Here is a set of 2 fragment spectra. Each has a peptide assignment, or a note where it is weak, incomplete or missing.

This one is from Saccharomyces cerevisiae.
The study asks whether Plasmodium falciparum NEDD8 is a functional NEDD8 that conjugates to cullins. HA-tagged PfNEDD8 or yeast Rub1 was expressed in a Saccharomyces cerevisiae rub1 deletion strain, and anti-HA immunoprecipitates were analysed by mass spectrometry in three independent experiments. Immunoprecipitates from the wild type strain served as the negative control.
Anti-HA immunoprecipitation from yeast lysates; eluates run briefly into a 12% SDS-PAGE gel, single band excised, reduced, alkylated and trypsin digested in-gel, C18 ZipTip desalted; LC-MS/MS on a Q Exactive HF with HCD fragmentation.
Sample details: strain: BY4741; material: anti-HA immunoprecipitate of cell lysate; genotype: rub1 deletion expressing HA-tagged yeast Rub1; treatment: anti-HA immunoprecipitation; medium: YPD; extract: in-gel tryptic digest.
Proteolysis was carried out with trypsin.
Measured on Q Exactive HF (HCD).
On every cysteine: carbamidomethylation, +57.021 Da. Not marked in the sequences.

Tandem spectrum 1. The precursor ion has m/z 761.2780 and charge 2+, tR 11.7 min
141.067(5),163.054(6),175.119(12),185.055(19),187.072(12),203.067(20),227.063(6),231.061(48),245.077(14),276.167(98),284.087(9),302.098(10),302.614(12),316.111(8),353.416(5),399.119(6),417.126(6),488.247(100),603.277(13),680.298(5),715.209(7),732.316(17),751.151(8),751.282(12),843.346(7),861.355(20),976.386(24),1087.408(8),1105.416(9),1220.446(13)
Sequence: DDADEDEEDPDTR
ID confidence: 0.99
Not ruled out: none
Identified fragments: {"y1": 175.119, "int. DA": 187.072, "a2": 203.067, "b2": 231.061, "int. DE": 245.077, "y2": 276.167, "b3-H2O": 284.087, "b3": 302.098, "int. ADE": 316.111, "b4-H2O": 399.119, "b4": 417.126, "y4": 488.247, "y5": 603.277, "y6": 732.316, "y7-H2O": 843.346, "y7": 861.355, "y8": 976.386, "y9-H2O": 1087.408, "y10": 1220.446}

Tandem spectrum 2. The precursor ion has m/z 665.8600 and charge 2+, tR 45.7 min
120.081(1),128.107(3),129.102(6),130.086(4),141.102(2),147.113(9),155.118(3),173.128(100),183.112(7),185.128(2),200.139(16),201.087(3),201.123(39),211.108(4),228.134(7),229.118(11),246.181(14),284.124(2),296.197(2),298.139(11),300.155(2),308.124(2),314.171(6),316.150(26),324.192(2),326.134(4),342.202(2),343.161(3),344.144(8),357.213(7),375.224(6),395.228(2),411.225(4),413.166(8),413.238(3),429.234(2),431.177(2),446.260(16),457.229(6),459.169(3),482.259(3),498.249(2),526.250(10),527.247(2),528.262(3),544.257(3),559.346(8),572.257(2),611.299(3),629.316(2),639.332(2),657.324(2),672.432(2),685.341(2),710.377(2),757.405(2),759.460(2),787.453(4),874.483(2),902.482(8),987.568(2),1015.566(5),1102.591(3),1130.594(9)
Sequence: unassigned